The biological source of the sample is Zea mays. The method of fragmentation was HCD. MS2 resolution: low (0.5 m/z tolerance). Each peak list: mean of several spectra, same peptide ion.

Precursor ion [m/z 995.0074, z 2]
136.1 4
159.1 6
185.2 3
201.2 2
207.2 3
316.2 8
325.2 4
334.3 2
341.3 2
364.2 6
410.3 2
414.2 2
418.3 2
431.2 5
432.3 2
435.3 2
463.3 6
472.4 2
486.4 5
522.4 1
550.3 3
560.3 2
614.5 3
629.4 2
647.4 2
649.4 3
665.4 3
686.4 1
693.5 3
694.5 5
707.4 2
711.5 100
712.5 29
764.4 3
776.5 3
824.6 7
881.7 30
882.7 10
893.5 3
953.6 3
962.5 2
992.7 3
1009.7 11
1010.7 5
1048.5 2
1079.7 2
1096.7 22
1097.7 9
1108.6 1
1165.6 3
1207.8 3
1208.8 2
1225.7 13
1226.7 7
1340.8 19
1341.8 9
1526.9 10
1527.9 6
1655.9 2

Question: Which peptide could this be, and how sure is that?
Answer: VSFEWDESQGIPGAVLVR
Certainty: 0.99
Other candidates: none

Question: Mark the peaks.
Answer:
316.2  b3-H2O+
334.3  b3+
435.3  a4+
463.3  b4+
486.4  y4+
614.5  y6+
649.4  b5+
693.5  y7-H2O+
694.5  y7-NH3+
711.5  y7+
712.5  y7+ isotope
764.4  b6+
824.6  y8+
881.7  y9+
882.7  y9+ isotope
893.5  b7+
962.5  b8-H2O+
992.7  y10-NH3+
1009.7  y10+
1010.7  y10+ isotope
1079.7  y11-NH3+
1096.7  y11+
1097.7  y11+ isotope
1108.6  b9+
1165.6  b10+
1207.8  y12-H2O+
1225.7  y12+
1226.7  y12+ isotope
1340.8  y13+
1341.8  y13+ isotope
1526.9  y14+
1527.9  y14+ isotope
1655.9  y15+

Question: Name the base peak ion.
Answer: The annotation at m/z 711.5 is y7+, which stands for the last 7 residues (PGAVLVR), charge 1+.

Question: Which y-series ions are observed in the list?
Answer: y4, y6, y7, y8, y9, y10, y11, y12, y13, y14 and y15.

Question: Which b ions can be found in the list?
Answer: b3, b4, b5, b6, b7, b9 and b10.

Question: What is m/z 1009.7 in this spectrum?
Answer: m/z 1009.7 corresponds to y10+, i.e. the last 10 residues (QGIPGAVLVR), charge 1+.